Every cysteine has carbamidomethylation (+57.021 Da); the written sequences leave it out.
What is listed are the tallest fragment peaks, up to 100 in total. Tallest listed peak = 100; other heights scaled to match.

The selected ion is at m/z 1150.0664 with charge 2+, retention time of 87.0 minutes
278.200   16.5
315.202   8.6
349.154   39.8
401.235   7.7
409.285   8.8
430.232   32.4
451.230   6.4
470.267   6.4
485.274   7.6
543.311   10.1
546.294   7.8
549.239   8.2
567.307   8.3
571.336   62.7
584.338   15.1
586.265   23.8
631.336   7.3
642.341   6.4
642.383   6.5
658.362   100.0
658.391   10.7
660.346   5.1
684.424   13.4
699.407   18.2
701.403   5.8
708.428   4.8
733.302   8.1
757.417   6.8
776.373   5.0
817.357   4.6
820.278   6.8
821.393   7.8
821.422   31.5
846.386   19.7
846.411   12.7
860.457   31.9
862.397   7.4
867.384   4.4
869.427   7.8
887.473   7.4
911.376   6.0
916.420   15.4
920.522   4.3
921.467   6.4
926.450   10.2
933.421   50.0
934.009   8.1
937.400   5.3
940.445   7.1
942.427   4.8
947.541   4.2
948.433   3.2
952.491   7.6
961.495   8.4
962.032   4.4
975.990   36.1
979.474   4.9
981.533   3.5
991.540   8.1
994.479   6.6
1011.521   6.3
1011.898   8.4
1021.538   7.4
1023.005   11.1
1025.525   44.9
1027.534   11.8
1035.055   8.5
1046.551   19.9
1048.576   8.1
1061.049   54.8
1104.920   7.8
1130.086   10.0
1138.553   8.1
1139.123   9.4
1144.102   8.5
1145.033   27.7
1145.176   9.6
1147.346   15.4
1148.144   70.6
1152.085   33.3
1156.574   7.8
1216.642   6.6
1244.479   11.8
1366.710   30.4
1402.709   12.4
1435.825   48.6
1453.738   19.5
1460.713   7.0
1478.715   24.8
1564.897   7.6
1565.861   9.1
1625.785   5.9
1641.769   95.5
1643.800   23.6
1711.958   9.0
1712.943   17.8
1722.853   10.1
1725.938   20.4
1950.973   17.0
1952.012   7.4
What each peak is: 349.154 is y(3); 658.362 is y(6); 821.422 is y(7); 1021.538 is y(9); 1366.710 is y(12); 1453.738 is y(13); 586.265 is b(5); 733.302 is b(6); 846.386 is b(7); 933.421 is b(8); 1478.715 is b(13); 1641.769 is b(14); 1950.973 is b(17); 869.427 is b(8)-CH4SO; 1460.713 is b(13)-H2O; 546.294 is int(PFTSL)
Assignment: EVVEEM[+15.9949]LSPFTSLYPLVVAC (probable)
Precursor mass error: +0.8 ppm; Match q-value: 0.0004; Specificity: one end was not made by the enzyme

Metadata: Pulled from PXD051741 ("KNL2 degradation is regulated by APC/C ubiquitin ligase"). Species sampled: Arabidopsis thaliana. Conditions of this sample: extract: IgG bead affinity purification, in-gel tryptic digest. Protein cleavage by trypsin. The instrument was maXis.